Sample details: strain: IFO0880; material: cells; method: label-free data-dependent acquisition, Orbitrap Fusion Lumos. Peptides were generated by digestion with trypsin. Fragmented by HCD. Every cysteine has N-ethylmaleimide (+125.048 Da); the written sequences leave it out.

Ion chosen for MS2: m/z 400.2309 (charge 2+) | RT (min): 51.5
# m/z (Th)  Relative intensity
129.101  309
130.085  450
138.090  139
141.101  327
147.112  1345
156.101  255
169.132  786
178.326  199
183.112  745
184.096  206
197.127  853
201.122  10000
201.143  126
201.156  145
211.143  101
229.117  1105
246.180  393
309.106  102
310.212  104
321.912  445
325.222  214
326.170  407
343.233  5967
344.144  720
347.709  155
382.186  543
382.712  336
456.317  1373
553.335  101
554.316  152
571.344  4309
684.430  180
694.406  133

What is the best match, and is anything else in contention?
{"DLDIPVK": 0.99}

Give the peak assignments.
ion	m/z
y1-H2O+	129.101
y1-NH3+	130.085
y1+	147.112
int PV-CO	169.132
int PV	197.127
a2+	201.122
int IP	211.143
b2+	229.117
y2+	246.180
int IPV	310.212
y3-H2O+	325.222
int DIP	326.170
y3+	343.233
b3+	344.144
y4+	456.317
y5-H2O+	553.335
y5-NH3+	554.316
y5+	571.344
y6+	684.430

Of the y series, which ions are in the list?
y1, y2, y3, y4, y5 and y6.

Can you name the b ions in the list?
b2 and b3.

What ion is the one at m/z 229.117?
The m/z 229.117 peak is b2+, meaning the first 2 residues (DL), charge 1+.

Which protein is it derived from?
Phosphomannomutase (RHTO0S_01e17150g, A0A061ANC2, Rhodotorula toruloides), residues 122 to 128; number of other genes with the same peptide: 2.